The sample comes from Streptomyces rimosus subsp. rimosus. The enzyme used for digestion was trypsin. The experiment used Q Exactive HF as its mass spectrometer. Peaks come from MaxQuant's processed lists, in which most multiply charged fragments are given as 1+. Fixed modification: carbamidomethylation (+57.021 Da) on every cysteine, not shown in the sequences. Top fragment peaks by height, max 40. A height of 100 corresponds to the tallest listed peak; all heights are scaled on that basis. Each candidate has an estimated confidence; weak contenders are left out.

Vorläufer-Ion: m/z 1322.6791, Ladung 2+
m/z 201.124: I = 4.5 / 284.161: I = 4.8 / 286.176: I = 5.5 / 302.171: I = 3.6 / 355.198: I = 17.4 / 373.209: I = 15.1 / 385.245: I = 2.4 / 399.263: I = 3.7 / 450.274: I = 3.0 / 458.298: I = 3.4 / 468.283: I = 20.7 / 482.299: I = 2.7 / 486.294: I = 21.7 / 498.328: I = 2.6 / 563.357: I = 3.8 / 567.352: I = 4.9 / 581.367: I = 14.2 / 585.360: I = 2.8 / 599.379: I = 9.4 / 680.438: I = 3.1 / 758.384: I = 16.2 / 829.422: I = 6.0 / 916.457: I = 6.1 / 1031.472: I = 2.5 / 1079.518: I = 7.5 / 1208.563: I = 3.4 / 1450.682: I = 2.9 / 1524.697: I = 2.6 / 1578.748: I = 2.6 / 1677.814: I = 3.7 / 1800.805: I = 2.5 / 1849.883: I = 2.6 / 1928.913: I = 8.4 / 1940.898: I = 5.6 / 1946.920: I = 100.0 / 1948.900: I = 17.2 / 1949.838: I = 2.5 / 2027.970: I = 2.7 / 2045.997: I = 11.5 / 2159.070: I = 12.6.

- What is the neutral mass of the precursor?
  Mass (neutral) 2643.344 Da, computed as (m/z − 1.00728) × 2.

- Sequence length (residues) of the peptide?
  Residues: 24.

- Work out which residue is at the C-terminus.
  Lysine [K].

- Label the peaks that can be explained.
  {"1946.920": "y17", "486.294": "b5", "468.283": "b5-H2O", "355.198": "b4-H2O", "758.384": "y6", "373.209": "b4", "581.367": "b6-H2O", "2159.070": "y19", "2045.997": "y18", "599.379": "b6", "1928.913": "y17-H2O", "1079.518": "y9", "916.457": "y8", "829.422": "y7", "286.176": "TAI internal", "284.161": "b3-H2O", "201.124": "b2", "1677.814": "y14", "399.263": "TAII internal", "302.171": "b3", "458.298": "a5", "1208.563": "y10", "680.438": "b7-H2O", "1450.682": "y12", "2027.970": "y18-H2O", "1578.748": "y13", "385.245": "VTAI internal"}

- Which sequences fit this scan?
  TVTAIIVPGDVQELEYSAPTHEFK
Assignment confidence: almost certain
Alternative assignments: none